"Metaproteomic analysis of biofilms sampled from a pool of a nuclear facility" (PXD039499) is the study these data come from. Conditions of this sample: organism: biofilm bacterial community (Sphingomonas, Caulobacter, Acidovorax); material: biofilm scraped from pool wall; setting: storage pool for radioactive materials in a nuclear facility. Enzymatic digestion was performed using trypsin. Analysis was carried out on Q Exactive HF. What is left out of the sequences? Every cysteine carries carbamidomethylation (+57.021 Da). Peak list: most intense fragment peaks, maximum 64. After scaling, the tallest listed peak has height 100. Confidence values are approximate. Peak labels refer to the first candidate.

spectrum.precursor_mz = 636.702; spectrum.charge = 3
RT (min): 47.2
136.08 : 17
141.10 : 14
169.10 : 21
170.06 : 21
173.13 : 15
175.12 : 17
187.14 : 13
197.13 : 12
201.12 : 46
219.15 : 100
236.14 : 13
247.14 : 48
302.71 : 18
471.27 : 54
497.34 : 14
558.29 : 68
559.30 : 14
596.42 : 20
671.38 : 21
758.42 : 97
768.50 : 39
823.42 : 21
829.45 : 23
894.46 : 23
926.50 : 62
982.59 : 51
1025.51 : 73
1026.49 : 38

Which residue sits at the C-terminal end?
Arginine [R].

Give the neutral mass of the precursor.
1907.084 Da; that is (m/z − 1.00728) times 3.

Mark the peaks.
175.12 = y1 +R | 471.27 = y4 +PQA | 236.14 = y4++ | 558.29 = y5 +S | 671.38 = y6 +L | 758.42 = y7 +S | 829.45 = y8 +A | 926.50 = y9 +P | 497.34 = b5 | 596.42 = b6 +V | 768.50 = b8 +TA | 982.59 = b10 +VD | 141.10 = int PA-CO | 169.10 = int PA | 173.13 = int VT-CO | 201.12 = int VT

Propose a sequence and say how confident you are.
KALALVTAVDPASLSPQAR (confidence 0.99)

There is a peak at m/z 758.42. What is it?
The ion y7 gives the peak at m/z 758.42; it corresponds to the last 7 residues (SLSPQAR), charge 1+.